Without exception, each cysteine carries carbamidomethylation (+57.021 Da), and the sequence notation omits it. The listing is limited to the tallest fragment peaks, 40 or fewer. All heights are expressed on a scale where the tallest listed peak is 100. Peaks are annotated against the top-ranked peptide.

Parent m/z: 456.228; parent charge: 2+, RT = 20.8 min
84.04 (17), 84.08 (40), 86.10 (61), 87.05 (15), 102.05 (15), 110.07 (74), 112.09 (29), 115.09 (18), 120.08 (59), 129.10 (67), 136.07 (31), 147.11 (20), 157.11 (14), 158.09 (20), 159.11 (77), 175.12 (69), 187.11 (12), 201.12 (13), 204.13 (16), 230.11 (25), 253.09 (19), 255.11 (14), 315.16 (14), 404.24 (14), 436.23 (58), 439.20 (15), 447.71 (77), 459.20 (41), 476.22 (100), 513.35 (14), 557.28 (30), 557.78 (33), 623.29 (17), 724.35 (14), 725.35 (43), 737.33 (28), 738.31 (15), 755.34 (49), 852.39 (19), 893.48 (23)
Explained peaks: 87.05 = imm(N), 112.09 = imm(R-NH3), 120.08 = imm(F), 157.11 = y1-H2O, 158.09 = y1-NH3, 175.12 = y1, 436.23 = y3, 447.71 = p-NH3^2+, 459.20 = b4-NH3, 476.22 = b4, 623.29 = b5, 737.33 = b6, 738.31 = y6-NH3, 755.34 = y6
ID: RGFDFNR [secure]
Modifications: none; Molecular formula: C40H58N14O11; Calculated mass: 910.4409 Da; Backbone bonds with an ion: 4 of 6; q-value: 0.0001; Protein: Uncharacterized protein (TGME49_286650, S8F8D1); Location: 142-148; Residues whose order the peaks leave open: G2-D4

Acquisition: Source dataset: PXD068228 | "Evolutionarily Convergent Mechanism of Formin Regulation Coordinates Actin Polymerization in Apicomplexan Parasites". Sample: Toxoplasma gondii ME49. Recorded for this sample: strain: ME49; extract: in-gel tryptic digest. Protein digestion was performed with trypsin. Mass spectrometer: Orbitrap Eclipse.